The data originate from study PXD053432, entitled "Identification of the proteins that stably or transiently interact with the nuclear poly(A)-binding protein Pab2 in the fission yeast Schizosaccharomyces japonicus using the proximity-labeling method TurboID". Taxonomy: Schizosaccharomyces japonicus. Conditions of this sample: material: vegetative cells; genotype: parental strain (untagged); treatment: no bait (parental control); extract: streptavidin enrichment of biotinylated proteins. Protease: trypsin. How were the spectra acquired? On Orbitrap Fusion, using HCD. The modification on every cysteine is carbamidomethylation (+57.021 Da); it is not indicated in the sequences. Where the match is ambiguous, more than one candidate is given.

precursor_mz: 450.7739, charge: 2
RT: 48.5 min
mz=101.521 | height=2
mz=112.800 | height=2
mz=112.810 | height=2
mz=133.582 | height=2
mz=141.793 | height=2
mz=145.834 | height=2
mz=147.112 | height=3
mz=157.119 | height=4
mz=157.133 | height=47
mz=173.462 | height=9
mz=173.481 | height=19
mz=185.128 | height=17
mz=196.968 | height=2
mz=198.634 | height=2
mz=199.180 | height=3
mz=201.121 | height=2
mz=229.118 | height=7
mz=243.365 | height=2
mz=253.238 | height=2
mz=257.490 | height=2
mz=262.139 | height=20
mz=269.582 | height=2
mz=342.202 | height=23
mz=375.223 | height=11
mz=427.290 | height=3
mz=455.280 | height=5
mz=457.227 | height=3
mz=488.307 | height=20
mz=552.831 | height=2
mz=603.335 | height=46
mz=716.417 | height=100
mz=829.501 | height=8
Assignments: 147.112 y1, 157.133 a2, 185.128 b2, 201.121 int(LD-CO), 229.118 int(LD), 262.139 y2, 342.202 int(LLD), 375.223 y3, 457.227 int(DLID), 488.307 y4, 603.335 y5, 716.417 y6, 829.501 y7
Likeliest peptide: ALLDLIDK (firm)
Monoisotopic mass: 899.5328 Da
Mass error: +0.5 ppm
Explained intensity: 82%
Bond coverage: 7 of 7
Neutral mass: 899.533 Da
Termini: one end was not made by the enzyme
Order not fixed by the main ion series: none